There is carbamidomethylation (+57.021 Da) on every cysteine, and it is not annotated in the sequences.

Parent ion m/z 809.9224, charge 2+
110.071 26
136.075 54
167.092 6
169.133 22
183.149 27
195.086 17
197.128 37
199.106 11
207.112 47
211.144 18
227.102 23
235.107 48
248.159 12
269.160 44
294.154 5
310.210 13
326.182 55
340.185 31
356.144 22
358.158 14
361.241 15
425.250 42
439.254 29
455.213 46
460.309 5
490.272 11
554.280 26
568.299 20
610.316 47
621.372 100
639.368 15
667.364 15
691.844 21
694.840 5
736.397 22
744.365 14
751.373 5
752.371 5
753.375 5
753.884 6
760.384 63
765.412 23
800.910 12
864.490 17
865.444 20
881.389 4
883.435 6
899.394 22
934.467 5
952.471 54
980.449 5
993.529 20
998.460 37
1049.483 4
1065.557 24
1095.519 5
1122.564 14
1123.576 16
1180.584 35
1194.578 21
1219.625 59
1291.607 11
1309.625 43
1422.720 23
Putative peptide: VPLEDLSEDPVVGHL (confidence 0.99)
Calculated mass: 1617.8250 Da
Precursor mass error: +3.2 ppm
Intensity explained: 66%
Taxon: Homo sapiens
Measured neutral mass: 1617.830 Da
Peak annotations: y6 (621.372); y14(2+) (760.384); y3 (326.182); y9 (952.471); int(PLED) (455.213); y2 (269.160); y12 (1309.625); y4 (425.250); b2 (197.128); b9 (998.460); y11 (1180.584); int(PLE) (340.185); b4 (439.254); int(PL-CO) (183.149); imm H (110.071); b5 (554.280); y10 (1065.557); y13 (1422.720); y7 (736.397); a2 (169.133); b11 (1194.578); int(PLEDL) (568.299); y8 (865.444); int(PL) (211.144); int(GH) (195.086); a6 (639.368); b6 (667.364); b14(2+) (744.365); int(LED) (358.158); b3 (310.210); prec-H2O(2+) (800.910); y12-H2O (1291.607); int(GH-CO) (167.092); b8 (883.435); b10 (1095.519); int(VGH) (294.154); b9-H2O (980.449); y14-H2O(2+) (751.373); y9-H2O (934.467)

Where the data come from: Sample organism: Homo sapiens. Peptide fragmentation: HCD.